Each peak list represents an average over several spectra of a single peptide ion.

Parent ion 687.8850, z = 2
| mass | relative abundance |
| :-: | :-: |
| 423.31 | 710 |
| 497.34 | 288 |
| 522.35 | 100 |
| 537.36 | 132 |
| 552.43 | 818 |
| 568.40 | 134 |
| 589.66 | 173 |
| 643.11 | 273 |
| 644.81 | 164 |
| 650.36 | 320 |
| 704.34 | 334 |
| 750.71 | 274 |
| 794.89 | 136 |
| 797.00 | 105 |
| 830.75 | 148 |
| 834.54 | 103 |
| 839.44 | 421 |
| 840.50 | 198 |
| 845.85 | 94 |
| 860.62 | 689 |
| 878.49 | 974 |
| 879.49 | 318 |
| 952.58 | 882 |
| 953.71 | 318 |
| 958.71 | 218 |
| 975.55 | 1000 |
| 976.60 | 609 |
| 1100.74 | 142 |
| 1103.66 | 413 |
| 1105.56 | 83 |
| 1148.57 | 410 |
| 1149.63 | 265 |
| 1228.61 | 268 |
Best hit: TGIKDNPLIFEK
Est. probability: 0.99
Explained intensity: 57% | Bonds covered: 6 of 11
Labelled peaks: 423.31: y3, 860.62: y7, 975.55: y8, 1103.66: y9, 552.43: y9(2+), 839.44: b8, 952.58: b9, 1228.61: b11, 497.34: b5-H2O, 840.50: b8 13C, 953.71: b9 13C, 976.60: y8 13C

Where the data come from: organism=Plasmodium falciparum. MS2 fragmentation method: CID. Fragment tolerance: 0.5 m/z.